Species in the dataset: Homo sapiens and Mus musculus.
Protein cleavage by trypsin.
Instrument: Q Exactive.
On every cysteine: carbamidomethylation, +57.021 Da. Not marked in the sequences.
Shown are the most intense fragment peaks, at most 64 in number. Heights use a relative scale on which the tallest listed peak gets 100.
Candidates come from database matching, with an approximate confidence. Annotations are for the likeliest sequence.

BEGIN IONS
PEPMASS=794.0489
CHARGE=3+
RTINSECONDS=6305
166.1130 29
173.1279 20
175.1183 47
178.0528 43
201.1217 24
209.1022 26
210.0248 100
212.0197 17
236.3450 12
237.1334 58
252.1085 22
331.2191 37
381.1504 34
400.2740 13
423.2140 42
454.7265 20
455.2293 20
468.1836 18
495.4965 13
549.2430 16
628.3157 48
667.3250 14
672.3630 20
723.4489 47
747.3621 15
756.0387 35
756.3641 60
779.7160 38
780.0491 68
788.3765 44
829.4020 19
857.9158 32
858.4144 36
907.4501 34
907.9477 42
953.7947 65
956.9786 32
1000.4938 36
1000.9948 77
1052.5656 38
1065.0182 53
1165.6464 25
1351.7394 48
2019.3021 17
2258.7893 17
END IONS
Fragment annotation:
166.1130  y2²⁺
175.1183  y1
252.1085  b2
331.2191  y2
381.1504  b3
454.7265  y7²⁺
455.2293  y7²⁺ iso1
468.1836  b4
549.2430  b5-H2O
628.3157  y10²⁺
756.0387  y19³⁺
788.3765  precursor-NH3³⁺
857.9158  y14²⁺
858.4144  y14²⁺ iso1
907.4501  y15²⁺
907.9477  y15²⁺ iso1
956.9786  y16²⁺
1000.4938  y17²⁺
1000.9948  y17²⁺ iso1
1065.0182  y18²⁺
Peptide: (+43.01)-AHESVVKSEDFSLPAYMDRR (confidence 0.40); alternatively something unlisted (confidence 0.60)
Measured neutral mass: 2379.125 Da